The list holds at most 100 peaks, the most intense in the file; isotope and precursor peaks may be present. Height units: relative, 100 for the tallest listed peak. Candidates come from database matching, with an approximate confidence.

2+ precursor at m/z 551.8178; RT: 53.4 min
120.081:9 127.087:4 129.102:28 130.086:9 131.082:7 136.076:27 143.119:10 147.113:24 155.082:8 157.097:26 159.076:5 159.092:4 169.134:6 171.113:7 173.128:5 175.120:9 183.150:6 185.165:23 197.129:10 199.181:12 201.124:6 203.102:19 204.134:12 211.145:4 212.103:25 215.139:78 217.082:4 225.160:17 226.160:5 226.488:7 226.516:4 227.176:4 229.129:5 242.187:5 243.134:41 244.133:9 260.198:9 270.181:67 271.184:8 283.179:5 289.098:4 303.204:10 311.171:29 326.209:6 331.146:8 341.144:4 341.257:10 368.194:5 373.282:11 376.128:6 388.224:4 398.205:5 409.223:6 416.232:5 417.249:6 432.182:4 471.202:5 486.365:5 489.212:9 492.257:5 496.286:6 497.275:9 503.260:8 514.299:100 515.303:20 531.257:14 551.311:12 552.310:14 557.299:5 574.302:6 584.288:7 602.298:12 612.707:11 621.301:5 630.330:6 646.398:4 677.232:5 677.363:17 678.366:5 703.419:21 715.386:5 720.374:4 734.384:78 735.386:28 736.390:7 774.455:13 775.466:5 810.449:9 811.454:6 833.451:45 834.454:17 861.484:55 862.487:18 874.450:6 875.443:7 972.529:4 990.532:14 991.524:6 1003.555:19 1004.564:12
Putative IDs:
1. VGLVGYPNVGK (99%)
PTMs: none; Elemental formula: C51H83N13O14; Precursor error: +2.5 ppm; Intensity explained: 45%; Bond coverage: 10 of 10; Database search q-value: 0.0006; Precursor neutral mass: 1101.621 Da
Identified fragments: 147.11 y1, 204.13 y2, 303.20 y3, 417.25 y4, 514.30 y5, 677.36 y6, 734.38 y7, 833.45 y8, 1003.56 y10, 157.10 b2, 270.18 b3, 130.09 y1-NH3, 497.28 y5-NH3, 129.10 a2, 242.19 a3, 311.17 int PNV, 368.19 int PNVG, 136.08 Y immonium, 271.18 b3 13C, 515.30 y5 13C, 678.37 y6 13C, 735.39 y7 13C, 736.39 y7 13C2, 834.45 y8 13C, 1004.56 y10 13C

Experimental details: Taxon: Sporothrix sp. Extracellular vesicles were isolated from two sporotrichosis agents, Sporothrix brasiliensis and Sporothrix schenckii, grown on solid medium, and their protein cargo was characterised by label-free proteomics to find shared and species-specific components. Three biological replicates per species were run, mostly in technical duplicate. The peptides result from digestion with trypsin. How were the spectra acquired? On Orbitrap Exploris 480, using HCD.